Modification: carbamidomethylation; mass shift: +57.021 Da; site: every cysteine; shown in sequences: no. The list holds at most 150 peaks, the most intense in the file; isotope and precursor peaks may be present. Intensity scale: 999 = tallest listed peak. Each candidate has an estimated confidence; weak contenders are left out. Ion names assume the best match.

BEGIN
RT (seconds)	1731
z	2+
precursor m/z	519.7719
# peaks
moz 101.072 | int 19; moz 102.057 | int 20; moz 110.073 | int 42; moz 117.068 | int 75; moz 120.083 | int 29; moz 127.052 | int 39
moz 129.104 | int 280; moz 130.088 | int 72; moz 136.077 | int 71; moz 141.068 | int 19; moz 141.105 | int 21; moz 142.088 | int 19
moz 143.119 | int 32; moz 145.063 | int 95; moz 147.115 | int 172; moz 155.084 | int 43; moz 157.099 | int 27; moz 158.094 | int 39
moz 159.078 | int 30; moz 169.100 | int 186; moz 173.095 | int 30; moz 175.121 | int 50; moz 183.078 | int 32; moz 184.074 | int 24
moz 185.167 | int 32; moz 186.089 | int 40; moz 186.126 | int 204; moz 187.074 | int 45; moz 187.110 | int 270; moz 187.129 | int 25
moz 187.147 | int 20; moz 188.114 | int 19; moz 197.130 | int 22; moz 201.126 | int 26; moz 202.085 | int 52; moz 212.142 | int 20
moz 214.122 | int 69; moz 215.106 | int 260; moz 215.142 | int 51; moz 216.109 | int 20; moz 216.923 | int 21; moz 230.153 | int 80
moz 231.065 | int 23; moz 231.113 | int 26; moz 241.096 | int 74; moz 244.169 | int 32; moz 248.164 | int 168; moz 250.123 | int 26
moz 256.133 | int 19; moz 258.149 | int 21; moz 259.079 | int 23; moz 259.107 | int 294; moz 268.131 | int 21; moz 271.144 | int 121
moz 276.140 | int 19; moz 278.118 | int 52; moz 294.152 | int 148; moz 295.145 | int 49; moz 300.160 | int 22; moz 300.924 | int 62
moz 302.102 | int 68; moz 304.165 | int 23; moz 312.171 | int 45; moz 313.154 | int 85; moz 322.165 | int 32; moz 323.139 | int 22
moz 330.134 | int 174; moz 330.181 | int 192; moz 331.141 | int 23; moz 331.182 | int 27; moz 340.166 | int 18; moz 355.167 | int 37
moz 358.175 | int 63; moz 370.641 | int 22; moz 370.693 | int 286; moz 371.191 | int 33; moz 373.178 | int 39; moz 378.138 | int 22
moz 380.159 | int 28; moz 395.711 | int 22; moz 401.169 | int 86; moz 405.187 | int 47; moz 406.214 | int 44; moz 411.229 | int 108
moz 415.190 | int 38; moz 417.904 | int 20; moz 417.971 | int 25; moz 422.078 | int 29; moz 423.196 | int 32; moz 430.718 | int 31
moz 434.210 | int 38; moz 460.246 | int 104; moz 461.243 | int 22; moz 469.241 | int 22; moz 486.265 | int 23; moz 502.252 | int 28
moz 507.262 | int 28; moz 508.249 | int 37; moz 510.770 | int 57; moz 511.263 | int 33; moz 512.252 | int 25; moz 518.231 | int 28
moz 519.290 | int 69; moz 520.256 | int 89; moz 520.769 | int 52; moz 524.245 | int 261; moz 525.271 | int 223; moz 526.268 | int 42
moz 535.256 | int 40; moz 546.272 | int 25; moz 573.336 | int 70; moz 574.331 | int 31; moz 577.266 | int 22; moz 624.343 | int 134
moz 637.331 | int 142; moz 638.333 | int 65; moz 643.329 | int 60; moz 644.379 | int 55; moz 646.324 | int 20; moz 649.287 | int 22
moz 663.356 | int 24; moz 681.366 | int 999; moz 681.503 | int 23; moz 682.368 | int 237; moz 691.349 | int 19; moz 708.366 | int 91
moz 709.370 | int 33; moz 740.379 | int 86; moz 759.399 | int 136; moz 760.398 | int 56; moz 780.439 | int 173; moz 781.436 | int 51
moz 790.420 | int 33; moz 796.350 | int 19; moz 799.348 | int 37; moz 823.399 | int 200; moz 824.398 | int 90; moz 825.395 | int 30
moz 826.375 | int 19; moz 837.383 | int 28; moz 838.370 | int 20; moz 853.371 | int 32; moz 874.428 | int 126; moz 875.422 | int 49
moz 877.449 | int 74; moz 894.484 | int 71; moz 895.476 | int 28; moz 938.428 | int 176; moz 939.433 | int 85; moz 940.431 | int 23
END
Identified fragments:
147.12	y1
248.16	y2
411.23	y3
525.27	y4
624.34	y5
681.37	y6
780.44	y7
894.48	y8
145.06	b2
259.11	b3
358.18	b4
129.10	y1-18
130.09	y1-17
230.15	y2-18
507.26	y4-18
508.25	y4-17
304.17	y5-17^2
663.36	y6-18
877.45	y8-17
127.05	b2-18
241.10	b3-18
340.17	b4-18
117.07	a2
231.11	a3
330.18	a4
510.77	parent-18^2
511.26	parent-17^2
271.14	int NVG
434.21	int GVNY
136.08	imm. Y
331.18	a4 isotope
682.37	y6 isotope
781.44	y7 isotope
Likeliest peptide: GSNVGVNYTK
Conf.: secure, 99%
Not ruled out: nothing close
Modifications: none; Calculated mass: 1037.5142 Da; Taxon: Carnobacterium maltaromaticum; Precursor neutral mass: 1037.529 Da; Stretches of unproven order: G1-S2
Apparently also in the isolation window: VDDAITEM[+15.9949]K (2+, m/z 519.25): b2 215.11, y2 294.15, b3 330.13, b4 401.17, y3 423.20, y4 524.25, y5 637.33, y6 708.37, y7 823.40, y8 938.43

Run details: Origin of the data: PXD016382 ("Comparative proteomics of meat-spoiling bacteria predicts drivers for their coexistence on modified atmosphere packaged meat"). The digest was prepared with trypsin. Instrument: Q Exactive HF-X, HCD.